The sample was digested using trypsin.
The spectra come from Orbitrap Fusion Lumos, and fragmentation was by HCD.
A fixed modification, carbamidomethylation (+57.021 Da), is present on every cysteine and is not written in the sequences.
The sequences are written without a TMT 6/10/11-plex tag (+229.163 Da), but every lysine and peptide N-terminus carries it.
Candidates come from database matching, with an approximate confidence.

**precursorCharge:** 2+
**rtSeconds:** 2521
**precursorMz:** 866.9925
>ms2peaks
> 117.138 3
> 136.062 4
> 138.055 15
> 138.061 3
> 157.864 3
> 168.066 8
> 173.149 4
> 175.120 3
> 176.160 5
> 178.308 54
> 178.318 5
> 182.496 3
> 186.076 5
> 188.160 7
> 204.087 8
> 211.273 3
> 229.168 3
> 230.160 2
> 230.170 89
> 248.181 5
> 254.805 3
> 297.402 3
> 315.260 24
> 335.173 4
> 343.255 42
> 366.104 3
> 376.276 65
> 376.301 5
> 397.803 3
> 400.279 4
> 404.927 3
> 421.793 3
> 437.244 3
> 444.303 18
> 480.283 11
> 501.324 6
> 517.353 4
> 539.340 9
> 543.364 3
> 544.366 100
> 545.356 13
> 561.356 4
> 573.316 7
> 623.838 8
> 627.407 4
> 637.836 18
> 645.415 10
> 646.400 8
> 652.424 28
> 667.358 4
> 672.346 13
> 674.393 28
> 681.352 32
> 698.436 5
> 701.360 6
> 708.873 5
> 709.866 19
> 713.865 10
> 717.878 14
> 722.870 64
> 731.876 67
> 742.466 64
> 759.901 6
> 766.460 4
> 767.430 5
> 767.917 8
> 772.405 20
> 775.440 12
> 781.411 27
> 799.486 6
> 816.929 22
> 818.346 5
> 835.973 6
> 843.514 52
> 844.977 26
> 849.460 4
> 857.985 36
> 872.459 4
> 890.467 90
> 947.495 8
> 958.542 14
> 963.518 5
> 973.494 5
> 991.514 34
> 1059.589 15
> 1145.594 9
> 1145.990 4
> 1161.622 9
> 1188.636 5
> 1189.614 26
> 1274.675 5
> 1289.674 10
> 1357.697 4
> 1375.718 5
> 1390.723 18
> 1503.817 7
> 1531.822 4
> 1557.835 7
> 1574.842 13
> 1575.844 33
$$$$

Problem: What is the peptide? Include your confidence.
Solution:
1. ITTETDTPTPAK (99%)

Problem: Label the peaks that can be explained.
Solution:
y1: 376.276
y3: 544.366
y4: 645.415
y5: 742.466
y6: 843.514
y7: 958.542
y8: 1059.589
y9: 1188.636
y10: 1289.674
y11: 1390.723
b1: 343.255
b2: 444.303
b4: 674.393
b5: 775.440
b6: 890.467
b7: 991.514
b9: 1189.614
b11: 1357.697
y4-H2O: 627.407
b6-H2O: 872.459
a1: 315.260
a3: 517.353
a4: 646.400
a7: 963.518
a9: 1161.622
precursor-H2O²⁺: 857.985
cleaved tag: 230.170

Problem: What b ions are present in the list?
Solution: b1, b2, b4, b5, b6, b7, b9 and b11.